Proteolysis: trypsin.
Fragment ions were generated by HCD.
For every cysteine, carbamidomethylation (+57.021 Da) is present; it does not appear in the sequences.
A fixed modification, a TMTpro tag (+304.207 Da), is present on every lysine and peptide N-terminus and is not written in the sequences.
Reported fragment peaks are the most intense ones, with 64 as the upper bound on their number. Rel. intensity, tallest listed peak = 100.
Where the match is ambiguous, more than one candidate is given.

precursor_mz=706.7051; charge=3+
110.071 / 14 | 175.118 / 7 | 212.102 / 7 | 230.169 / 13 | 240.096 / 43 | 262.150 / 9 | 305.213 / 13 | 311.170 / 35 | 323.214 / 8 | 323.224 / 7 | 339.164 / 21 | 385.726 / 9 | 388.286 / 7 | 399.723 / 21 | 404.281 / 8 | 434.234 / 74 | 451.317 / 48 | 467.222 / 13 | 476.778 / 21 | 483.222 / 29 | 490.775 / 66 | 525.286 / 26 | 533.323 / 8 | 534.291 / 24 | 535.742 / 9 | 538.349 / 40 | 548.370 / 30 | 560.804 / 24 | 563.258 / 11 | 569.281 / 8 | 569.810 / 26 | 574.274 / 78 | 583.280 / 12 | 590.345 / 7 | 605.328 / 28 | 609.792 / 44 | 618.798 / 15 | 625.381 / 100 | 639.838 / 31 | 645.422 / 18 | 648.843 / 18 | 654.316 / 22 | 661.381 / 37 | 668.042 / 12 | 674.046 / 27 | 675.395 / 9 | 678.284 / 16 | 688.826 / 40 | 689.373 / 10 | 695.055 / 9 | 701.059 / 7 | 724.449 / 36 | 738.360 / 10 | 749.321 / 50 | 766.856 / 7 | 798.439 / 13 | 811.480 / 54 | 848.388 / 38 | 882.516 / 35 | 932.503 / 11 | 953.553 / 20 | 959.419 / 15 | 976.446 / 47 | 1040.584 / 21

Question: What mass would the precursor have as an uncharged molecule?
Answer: Neutral mass = 3 × (m/z − 1.00728) = 2117.093 Da.

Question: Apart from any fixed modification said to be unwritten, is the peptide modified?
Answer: The answer is yes: phosphorylation on S6.

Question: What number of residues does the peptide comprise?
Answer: Peptide length = 15 residues.

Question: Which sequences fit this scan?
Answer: VEGAHS(+79.97)LSAASVSSK [0.99]

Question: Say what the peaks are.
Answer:
625.38	y(3)
574.27	b(8)-H2O^2
434.23	b(6)-H3PO4^2
490.78	b(7)-H3PO4^2
811.48	y(5)
451.32	y(1)
609.79	b(9)-H2O^2
688.83	b(11)-H2O^2
538.35	y(2)
661.38	b(4)
724.45	y(4)
882.52	y(6)
483.22	b(6)^2
605.33	b(10)-H3PO4^2
674.05	prec-H3PO4^3
569.81	b(9)-H3PO4^2
534.29	b(8)-H3PO4^2
654.32	b(10)^2
1040.58	y(8)
399.72	b(5)^2
953.55	y(7)
648.84	b(11)-H3PO4^2
618.80	b(9)^2
110.07	imm. H
798.44	b(5)
305.21	whole tag
583.28	b(8)^2
738.36	b(12)-H2O^2
533.32	b(2)
404.28	b(1)
590.35	b(3)

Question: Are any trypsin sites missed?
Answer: Zero.

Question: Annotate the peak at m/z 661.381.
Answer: The identity of the m/z 661.381 peak is b(4): the first 4 residues (VEGA), charge 1+.